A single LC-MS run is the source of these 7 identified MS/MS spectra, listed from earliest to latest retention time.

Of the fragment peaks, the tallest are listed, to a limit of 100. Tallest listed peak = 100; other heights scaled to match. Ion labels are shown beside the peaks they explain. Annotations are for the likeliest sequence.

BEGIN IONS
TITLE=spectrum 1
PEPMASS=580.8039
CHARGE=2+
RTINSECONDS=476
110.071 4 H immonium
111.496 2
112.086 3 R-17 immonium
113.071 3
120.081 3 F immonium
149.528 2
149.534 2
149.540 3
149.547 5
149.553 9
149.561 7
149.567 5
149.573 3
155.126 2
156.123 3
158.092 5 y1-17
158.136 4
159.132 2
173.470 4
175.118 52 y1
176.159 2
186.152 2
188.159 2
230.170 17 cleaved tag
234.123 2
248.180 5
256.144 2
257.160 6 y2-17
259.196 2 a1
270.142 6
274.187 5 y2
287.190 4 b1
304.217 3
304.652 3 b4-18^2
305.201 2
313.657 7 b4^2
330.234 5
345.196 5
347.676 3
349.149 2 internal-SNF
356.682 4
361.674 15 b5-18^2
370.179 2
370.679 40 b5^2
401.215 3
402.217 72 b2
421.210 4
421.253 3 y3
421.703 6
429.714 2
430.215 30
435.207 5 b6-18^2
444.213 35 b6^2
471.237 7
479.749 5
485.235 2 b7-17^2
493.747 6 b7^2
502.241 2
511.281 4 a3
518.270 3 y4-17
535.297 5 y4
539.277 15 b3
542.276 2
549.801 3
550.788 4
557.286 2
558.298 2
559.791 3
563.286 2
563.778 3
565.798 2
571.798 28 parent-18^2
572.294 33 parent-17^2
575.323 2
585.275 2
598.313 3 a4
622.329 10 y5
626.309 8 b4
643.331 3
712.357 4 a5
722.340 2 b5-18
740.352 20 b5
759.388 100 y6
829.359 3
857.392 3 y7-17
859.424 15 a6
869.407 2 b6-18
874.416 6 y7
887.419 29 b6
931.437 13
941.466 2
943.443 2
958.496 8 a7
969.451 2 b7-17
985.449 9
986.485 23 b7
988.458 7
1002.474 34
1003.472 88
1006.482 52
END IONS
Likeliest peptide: (+229.16)-GDHSNFVR (confidence 99%)
PTMs: a TMT 6/10/11-plex tag on the N-terminus
Protein match: Glucose-6-phosphate 1-dehydrogenase (CTHT_0057650, G0SCL4)

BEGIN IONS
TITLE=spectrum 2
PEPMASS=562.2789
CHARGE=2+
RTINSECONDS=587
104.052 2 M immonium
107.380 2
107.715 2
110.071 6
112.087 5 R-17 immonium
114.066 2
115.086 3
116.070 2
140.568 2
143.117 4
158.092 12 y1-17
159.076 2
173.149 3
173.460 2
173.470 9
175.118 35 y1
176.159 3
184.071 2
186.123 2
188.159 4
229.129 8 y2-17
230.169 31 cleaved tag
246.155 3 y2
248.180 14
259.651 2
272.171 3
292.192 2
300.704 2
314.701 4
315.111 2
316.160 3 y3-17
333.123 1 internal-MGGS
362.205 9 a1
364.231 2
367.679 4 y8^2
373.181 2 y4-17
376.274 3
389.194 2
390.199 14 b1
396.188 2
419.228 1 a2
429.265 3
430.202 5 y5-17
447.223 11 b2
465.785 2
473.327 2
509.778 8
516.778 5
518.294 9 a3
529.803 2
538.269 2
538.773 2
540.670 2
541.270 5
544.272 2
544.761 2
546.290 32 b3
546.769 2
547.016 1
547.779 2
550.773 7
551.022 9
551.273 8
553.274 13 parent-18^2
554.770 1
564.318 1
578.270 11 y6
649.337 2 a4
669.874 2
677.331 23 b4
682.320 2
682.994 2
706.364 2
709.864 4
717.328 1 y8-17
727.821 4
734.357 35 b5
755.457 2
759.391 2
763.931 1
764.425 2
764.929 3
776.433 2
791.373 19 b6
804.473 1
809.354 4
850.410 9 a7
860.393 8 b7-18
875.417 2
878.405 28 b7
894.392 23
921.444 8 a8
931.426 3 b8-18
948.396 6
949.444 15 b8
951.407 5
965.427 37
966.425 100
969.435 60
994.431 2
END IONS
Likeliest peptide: (+229.16)-C(+57.02)GVMGGSAR (confidence 99%)
PTMs: a TMT 6/10/11-plex tag on the N-terminus and carbamidomethylation on C1
Protein match: 3-dehydrosphinganine reductase (CTHT_0022810, G0S4H2)

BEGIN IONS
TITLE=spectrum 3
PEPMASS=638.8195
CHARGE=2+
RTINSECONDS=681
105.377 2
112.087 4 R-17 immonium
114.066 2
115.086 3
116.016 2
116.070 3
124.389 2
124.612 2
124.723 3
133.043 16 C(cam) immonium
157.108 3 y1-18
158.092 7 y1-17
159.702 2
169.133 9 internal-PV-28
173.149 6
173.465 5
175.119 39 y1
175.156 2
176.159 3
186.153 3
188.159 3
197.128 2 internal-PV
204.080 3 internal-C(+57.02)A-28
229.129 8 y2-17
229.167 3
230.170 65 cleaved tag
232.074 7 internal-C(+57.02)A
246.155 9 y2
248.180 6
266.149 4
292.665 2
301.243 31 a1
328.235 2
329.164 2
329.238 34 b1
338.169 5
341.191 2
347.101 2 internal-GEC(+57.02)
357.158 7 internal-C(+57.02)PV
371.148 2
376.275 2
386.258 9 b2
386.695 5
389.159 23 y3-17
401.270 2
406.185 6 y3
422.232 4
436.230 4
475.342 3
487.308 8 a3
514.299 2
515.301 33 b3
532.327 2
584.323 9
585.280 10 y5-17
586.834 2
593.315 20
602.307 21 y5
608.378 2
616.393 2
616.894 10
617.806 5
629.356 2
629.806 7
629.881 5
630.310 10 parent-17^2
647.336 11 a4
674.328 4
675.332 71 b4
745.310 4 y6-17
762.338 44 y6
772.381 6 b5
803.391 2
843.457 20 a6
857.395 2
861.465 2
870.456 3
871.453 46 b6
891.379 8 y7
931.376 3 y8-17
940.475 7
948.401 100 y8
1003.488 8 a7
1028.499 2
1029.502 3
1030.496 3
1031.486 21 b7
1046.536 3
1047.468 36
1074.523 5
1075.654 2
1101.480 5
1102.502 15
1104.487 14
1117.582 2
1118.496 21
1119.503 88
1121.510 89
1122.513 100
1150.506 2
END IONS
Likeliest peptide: (+229.16)-VGEC(+57.02)PVC(+57.02)AR (confidence 99%)
PTMs: a TMT 6/10/11-plex tag on the N-terminus, carbamidomethylation on C4 and carbamidomethylation on C7
Protein match: E3 ubiquitin-protein ligase PEP5 (CTHT_0015500, G0S204)

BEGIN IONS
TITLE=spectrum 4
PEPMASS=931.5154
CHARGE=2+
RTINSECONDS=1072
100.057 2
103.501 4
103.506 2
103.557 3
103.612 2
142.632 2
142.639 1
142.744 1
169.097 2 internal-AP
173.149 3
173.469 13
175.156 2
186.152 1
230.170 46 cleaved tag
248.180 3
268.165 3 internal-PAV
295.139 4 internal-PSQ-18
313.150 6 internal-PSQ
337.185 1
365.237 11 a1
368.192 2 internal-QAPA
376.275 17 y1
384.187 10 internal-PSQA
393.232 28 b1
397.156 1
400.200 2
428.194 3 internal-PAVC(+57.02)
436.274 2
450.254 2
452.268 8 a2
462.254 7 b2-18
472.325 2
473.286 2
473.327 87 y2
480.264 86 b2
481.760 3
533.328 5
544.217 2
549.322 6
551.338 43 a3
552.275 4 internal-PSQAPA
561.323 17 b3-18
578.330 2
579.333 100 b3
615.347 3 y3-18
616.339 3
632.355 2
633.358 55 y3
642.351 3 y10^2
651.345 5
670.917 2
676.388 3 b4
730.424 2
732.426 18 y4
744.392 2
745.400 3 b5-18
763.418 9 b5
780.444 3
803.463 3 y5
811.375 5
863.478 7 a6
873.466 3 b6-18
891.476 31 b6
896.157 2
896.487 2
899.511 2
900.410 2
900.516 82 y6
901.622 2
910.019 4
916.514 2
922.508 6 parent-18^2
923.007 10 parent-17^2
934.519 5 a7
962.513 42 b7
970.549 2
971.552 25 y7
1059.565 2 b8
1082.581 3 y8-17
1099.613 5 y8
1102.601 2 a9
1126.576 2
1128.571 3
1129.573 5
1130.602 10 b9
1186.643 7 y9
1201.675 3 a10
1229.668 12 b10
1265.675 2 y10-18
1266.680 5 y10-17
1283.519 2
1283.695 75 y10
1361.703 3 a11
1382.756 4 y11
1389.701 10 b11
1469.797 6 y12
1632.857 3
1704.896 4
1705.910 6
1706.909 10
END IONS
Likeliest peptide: (+229.16)-YSVPSQAPAVC(+57.02)PK(+229.16) (confidence 99%)
PTMs: a TMT 6/10/11-plex tag on the N-terminus, carbamidomethylation on C11 and a TMT 6/10/11-plex tag on K13
Protein match: Uncharacterized protein (CTHT_0034390, G0S669)

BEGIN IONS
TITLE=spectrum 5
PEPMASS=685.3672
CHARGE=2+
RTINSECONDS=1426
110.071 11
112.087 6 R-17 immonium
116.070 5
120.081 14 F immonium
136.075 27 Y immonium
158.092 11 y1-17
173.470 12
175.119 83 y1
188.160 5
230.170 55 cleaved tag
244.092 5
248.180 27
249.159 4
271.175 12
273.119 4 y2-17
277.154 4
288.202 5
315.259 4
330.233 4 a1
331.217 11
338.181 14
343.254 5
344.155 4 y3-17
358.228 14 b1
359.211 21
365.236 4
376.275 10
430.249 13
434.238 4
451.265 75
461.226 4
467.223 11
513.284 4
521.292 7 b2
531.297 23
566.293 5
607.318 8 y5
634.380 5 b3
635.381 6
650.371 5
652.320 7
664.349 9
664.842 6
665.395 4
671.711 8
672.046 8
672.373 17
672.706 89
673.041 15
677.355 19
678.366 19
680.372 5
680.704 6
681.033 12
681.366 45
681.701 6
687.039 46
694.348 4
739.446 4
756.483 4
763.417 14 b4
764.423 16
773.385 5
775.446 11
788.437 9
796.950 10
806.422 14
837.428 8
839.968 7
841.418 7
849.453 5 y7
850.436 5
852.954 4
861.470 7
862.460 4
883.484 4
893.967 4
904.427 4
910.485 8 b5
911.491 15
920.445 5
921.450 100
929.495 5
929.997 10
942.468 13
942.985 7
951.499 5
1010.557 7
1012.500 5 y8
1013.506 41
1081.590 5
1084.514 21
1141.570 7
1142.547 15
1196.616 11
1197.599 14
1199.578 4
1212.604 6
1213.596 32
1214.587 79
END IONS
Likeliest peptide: (+229.16)-QYIEFVADR (confidence 90%)
PTMs: a TMT 6/10/11-plex tag on the N-terminus
Protein match: ribonucleoside-diphosphate reductase (CTHT_0071060, G0SFJ5)

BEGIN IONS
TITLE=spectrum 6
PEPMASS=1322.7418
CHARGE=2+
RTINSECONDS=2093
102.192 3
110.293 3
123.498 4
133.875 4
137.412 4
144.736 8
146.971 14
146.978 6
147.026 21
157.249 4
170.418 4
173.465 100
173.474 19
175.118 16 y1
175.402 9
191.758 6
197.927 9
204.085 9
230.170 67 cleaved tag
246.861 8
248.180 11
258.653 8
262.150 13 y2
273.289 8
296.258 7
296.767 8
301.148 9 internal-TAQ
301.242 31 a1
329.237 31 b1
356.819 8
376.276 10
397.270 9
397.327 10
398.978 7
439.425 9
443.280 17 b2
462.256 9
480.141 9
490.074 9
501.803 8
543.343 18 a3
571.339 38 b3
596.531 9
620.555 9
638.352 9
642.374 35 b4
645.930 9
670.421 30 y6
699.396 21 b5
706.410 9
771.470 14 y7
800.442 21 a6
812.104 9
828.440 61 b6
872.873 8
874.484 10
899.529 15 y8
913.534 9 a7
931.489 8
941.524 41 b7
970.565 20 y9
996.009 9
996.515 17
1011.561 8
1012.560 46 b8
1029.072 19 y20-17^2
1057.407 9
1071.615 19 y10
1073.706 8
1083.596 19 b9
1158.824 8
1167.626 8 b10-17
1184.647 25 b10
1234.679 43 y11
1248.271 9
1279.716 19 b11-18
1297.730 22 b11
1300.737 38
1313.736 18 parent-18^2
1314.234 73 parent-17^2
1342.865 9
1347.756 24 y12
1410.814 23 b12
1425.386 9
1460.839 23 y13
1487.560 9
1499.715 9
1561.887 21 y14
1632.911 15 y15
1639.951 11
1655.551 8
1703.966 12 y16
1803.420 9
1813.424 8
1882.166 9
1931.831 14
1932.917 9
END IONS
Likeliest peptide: (+229.16)-VNQAGELAATLIYTAQTPLVVSR (confidence 99%)
PTMs: a TMT 6/10/11-plex tag on the N-terminus
Protein match: 5-demethoxyubiquinone hydroxylase, mitochondrial (COQ7, G0S9I3)

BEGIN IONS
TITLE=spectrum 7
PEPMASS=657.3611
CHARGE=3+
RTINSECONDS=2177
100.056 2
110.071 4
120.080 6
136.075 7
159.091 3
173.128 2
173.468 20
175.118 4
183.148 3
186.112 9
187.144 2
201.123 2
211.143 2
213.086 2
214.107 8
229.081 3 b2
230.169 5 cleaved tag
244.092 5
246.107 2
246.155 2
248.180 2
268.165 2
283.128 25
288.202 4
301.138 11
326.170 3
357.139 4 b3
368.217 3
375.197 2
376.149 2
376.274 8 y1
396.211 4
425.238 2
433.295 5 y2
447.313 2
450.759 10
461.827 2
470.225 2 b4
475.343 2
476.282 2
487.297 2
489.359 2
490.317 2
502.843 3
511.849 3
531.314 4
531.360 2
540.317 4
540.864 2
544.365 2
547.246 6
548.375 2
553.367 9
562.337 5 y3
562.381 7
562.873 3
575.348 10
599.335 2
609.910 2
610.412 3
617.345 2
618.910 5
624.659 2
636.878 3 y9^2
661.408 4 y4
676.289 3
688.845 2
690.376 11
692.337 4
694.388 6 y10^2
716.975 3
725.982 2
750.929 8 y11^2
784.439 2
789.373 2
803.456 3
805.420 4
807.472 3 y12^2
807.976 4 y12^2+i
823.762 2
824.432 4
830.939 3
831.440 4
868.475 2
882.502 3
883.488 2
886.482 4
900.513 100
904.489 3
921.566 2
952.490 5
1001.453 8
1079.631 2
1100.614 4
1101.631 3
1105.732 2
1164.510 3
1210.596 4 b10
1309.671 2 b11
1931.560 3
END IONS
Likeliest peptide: (+42.01)-ADQLLDQLRDVVEGK(+229.16) (confidence 90%)
PTMs: acetylation on the N-terminus and a TMT 6/10/11-plex tag on K15
Protein match: Signal peptidase complex subunit 1 (CTHT_0023620, G0S504)

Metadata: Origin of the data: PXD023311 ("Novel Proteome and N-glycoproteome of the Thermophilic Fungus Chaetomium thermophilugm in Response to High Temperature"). Sample: Thermochaetoides thermophila. Sample conditions: strain: CGMCC 3.17990; material: mycelium; medium: CCM medium; time: 3 days growth; temperature: 30, 50 and 55 °C mixed in one TMT set; fraction: 16. Enzyme used for proteolysis: trypsin. Acquisition details: instrument Q Exactive Plus, fragmentation HCD.